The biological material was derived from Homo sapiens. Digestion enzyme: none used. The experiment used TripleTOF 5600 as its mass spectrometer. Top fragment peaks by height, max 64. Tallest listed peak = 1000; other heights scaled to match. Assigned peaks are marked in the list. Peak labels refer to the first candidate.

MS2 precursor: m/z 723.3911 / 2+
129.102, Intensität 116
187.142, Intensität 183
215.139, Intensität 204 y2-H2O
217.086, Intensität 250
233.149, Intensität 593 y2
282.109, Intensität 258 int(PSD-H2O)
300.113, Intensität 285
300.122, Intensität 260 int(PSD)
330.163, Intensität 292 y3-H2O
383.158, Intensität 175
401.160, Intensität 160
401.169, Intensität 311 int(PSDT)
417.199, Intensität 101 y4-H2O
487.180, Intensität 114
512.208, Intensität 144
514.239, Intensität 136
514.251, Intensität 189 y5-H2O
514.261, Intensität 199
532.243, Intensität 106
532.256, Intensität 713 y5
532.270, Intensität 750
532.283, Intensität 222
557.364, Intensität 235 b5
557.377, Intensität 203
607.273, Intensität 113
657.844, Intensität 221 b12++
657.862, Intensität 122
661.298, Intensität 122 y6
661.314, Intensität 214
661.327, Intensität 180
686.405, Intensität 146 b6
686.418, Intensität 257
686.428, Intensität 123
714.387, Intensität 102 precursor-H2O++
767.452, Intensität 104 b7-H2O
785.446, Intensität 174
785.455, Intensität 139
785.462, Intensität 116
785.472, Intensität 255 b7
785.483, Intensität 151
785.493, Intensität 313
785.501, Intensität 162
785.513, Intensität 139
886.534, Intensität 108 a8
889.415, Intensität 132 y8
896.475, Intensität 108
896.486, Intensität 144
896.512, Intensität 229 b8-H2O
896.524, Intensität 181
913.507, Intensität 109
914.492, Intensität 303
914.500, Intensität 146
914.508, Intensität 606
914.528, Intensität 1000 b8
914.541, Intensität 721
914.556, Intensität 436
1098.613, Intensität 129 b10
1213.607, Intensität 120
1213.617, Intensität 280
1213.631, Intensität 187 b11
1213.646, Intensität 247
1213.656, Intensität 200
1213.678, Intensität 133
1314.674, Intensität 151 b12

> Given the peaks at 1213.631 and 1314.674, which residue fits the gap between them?
Gap: 101.043 | Match: threonine (T) | Residue mass: 101.048

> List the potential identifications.
KTITLEVEPSDTI
Probability correct: 99%

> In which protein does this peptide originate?
Ubiquitin-ribosomal protein eL40 fusion protein (UBA52, P62987), residues 11 to 23; it is shared, with other genes numbering 3.

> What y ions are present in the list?
y2, y5, y6 and y8.